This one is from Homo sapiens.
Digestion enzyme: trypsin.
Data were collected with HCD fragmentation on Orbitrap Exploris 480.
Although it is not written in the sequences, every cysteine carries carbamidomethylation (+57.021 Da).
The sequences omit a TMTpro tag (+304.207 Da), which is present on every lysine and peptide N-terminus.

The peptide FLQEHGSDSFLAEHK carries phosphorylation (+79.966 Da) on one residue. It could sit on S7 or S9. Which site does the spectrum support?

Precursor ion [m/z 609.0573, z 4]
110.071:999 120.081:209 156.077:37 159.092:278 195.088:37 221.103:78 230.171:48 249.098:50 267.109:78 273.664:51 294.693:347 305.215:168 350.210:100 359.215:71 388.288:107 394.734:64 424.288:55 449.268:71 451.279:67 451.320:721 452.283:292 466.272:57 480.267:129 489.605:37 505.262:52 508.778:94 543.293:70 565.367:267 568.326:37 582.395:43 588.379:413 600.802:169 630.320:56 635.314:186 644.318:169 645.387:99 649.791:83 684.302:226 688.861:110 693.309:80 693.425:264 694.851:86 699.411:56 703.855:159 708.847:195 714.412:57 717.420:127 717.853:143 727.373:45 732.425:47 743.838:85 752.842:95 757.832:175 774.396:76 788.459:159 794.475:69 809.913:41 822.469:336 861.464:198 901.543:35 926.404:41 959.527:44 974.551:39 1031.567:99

What is seen for y7 2+ at 568.326 and b8 2+ at 649.791 fits S7 and does not fit S9. The site of modification is S7; the peptide is FLQEHGS[Phospho]DSFLAEHK.

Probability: 0.99
Marked peaks:
| m/z | ion |
|---|---|
| 451.32 | y1 +K |
| 588.38 | y2 +H |
| 294.69 | y2 2+ |
| 717.42 | y3 +E |
| 359.22 | y3 2+ |
| 788.46 | y4 +A |
| 394.73 | y4 2+ |
| 901.54 | y5 +L |
| 451.28 | y5 2+ |
| 350.21 | y6 3+ +F |
| 568.33 | y7 2+ +S |
| 452.28 | b1 +F |
| 565.37 | b2 +L |
| 693.43 | b3 +Q |
| 822.47 | b4 +E |
| 959.53 | b5 +H |
| 480.27 | b5 2+ |
| 508.78 | b6 2+ +G |
| 649.79 | b8 2+ +S[Phospho]D |
| 693.31 | b9 2+ +S |
| 699.41 | y3-H2O |
| 688.86 | y10-H3PO4 2+ |
| 543.29 | b7-H3PO4 2+ |
| 600.80 | b8-H3PO4 2+ |
| 644.32 | b9-H3PO4 2+ |
| 684.30 | b9-H2O 2+ |
| 717.85 | b10-H3PO4 2+ |
| 757.83 | b10-H2O 2+ |
| 774.40 | b11-H3PO4 2+ |
| 809.91 | b12-H3PO4 2+ |
| 424.29 | a1 |
| 794.48 | a4 |
| 195.09 | int. HG |
| 249.10 | int. EH-H2O |
| 267.11 | int. EH |
| 110.07 | immonium H |
| 120.08 | immonium F |
| 305.22 | intact tag |